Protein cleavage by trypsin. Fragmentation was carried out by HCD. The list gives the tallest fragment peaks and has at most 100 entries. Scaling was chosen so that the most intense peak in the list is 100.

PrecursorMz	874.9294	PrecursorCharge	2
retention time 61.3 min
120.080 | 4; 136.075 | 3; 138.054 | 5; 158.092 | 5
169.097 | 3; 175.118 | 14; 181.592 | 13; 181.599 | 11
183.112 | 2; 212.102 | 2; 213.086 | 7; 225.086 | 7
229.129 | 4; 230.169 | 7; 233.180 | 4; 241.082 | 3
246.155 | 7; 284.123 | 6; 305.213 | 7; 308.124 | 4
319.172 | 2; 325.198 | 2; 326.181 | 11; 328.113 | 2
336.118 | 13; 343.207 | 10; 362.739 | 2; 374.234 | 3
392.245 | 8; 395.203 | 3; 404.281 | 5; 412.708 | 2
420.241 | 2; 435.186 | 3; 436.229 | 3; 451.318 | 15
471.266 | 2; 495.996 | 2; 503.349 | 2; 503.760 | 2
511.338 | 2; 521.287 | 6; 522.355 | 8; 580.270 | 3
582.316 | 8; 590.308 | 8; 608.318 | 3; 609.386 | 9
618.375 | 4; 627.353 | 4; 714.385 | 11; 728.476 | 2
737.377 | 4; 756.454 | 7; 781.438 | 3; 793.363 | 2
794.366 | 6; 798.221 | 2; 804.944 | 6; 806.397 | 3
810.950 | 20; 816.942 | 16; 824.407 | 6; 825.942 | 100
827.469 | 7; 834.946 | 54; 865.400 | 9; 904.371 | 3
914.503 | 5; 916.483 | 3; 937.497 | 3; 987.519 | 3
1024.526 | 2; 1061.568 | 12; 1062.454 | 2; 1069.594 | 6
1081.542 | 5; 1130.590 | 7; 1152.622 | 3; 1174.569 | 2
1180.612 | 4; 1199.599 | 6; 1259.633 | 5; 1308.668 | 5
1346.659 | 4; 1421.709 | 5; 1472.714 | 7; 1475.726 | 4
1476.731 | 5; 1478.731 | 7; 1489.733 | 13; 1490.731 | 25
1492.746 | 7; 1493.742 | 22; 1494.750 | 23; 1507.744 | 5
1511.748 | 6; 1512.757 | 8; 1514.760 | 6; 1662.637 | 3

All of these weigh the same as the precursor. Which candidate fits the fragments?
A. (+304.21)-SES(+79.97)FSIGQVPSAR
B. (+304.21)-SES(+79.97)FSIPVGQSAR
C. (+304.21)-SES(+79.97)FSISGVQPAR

C ((+304.21)-SES(+79.97)FSISGVQPAR). Matched b and y fragment ions: 8 for A, 8 for B and 11 for C.

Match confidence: 99%
Matched peaks: 120.080 imm F, 158.092 y1-NH3+, 175.118 y1+, 229.129 y2-NH3+, 246.155 y2+, 305.213 tag ion, 325.198 y3-H2O+, 326.181 y3-NH3+, 343.207 y3+, 392.245 b1+, 471.266 y4+, 521.287 b2+, 590.308 b3-H3PO4+, 627.353 y6+, 714.385 y7+, 737.377 b4-H3PO4+, 824.407 b5-H3PO4+, 825.942 p-H3PO4++, 827.469 y8+, 904.371 b5-H2O+, 914.503 y9+, 937.497 b6-H3PO4+, 1024.526 b7-H3PO4+, 1061.568 y10+, 1081.542 b8-H3PO4+, 1130.590 y11-H3PO4+, 1180.612 b9-H3PO4+, 1259.633 y12-H3PO4+, 1308.668 b10-H3PO4+